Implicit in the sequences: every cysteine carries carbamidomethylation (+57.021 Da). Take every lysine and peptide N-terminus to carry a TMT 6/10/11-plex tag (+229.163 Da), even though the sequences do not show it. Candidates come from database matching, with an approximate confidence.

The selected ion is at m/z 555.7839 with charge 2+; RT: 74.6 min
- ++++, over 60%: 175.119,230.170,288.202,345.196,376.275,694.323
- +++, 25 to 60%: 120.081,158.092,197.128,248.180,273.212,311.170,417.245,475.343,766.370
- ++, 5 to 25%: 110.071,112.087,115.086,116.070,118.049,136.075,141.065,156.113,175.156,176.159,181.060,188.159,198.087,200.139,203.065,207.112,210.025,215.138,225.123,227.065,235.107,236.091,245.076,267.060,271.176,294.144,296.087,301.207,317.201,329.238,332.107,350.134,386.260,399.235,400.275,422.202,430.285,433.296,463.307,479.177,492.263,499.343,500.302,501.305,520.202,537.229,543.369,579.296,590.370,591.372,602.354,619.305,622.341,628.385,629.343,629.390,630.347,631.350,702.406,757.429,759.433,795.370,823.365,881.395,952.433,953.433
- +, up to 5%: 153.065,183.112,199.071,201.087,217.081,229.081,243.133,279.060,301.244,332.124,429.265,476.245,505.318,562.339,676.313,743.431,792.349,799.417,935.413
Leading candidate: N[+0.9840]FSDEIR
Assignment confidence: 99%
Alternative assignments: n/a
Calculated mass: 1109.5556 Da; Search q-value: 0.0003; Organism: Homo sapiens; Order taken from the database: none
Assignments:
ion	m/z
Imm-R-NH3	112.087
Imm-F	120.081
y1-NH3	158.092
y1	175.119
cleaved tag	230.170
y2-NH3	271.176
y2	288.202
a1	317.201
SDE internal	332.107
FSD-H2O internal	332.124
b1	345.196
FSD internal	350.134
y3-H2O	399.235
y3	417.245
FSDE internal	479.177
b2	492.263
b3	579.296
y5	619.305
b4-H2O	676.313
b4	694.323
y6	766.370
a5	795.370
b5	823.365

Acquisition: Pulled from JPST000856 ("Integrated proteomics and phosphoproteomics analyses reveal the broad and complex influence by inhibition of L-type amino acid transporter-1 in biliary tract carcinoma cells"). The material is from Homo sapiens. Experimental condition: strain: KKU-213; material: biliary tract cancer cells; extract: whole proteome. Proteolysis was carried out with trypsin. Instrument = Q Exactive.